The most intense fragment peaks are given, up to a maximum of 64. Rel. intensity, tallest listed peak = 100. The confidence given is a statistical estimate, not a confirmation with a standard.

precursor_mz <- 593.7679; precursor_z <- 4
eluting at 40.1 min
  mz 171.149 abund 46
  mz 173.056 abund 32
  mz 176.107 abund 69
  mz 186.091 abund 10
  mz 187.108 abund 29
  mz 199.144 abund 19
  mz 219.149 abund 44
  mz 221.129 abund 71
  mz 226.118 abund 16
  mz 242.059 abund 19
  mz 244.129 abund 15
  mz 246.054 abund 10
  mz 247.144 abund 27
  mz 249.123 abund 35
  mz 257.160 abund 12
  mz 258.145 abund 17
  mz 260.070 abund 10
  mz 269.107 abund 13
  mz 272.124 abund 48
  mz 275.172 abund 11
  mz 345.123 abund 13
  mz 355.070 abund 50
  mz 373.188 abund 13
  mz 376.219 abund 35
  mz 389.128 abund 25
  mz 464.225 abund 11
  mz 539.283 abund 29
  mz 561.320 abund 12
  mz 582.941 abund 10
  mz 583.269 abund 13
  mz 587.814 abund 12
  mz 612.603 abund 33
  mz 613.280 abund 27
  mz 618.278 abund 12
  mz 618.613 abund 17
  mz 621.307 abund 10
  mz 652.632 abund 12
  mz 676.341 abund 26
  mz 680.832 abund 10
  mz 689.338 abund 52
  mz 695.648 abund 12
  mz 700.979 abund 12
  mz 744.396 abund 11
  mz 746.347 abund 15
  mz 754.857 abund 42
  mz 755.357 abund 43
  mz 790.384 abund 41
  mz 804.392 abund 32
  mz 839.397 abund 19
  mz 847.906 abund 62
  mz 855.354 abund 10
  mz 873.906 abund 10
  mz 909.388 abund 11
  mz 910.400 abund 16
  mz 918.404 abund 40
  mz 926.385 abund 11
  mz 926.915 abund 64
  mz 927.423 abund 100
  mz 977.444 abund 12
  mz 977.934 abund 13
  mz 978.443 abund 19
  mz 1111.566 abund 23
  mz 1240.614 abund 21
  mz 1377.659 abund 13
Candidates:
* GDVFTC(cam)S(-h2o)VM(ox)HEALHNHYTQK (80%)
* GDVFT(-h2o)C(cam)SVM(ox)HEALHNHYTQK (10%)
Identified fragments, taking the likeliest candidate: {"y2 +QK": 275.172, "y3 +T": 376.219, "y4 +Y": 539.283, "y5 +H": 676.341, "y5 3+": 226.118, "y6 +N": 790.384, "y7 2+ +H": 464.225, "y9 +AL": 1111.566, "y10 +E": 1240.614, "y11 +H": 1377.659, "y11 2+": 689.338, "y15 2+": 926.915, "y15 3+": 618.278, "y16 2+ +T": 977.444, "y17 3+ +F": 700.979, "b2 +GD": 173.056, "b3 +V": 272.124, "y2-H2O": 257.160, "y2-NH3": 258.145, "y15-NH3 2+": 918.404, "a3": 244.129, "y15 3+ 13C": 618.613, "y15 2+ 13C": 927.423}

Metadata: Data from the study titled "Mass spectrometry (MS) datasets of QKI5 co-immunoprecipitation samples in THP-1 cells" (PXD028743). The sample was sourced from Homo sapiens. The proteins were cleaved with trypsin. Instrument: Q Exactive; fragmentation: HCD.